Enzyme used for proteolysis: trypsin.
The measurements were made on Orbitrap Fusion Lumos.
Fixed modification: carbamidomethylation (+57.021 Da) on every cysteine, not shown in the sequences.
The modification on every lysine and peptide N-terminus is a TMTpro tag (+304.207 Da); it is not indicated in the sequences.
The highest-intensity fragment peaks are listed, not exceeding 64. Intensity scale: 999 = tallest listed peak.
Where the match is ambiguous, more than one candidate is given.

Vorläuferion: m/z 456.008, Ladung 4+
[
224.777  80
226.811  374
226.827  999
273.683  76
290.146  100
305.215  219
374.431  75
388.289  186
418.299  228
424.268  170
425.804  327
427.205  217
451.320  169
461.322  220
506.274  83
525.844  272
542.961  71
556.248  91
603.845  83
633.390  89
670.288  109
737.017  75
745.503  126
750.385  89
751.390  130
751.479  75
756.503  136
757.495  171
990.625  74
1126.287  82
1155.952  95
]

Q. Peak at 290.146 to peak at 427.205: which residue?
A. The difference is 137.059, which corresponds to histidine (H), residue mass 137.059.

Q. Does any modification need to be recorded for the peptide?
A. None to report.

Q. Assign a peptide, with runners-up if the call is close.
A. {"LKAETNEHDR": 0.99}

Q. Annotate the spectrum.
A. 290.15 y2, 427.21 y3, 556.25 y4, 670.29 y5, 418.30 b1, 425.80 b2^2, 461.32 b3^2, 525.84 b4^2, 633.39 b6^2, 305.22 whole tag

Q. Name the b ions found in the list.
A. b1, b2, b3, b4 and b6.

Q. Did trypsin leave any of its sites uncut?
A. 1 altogether: after K2.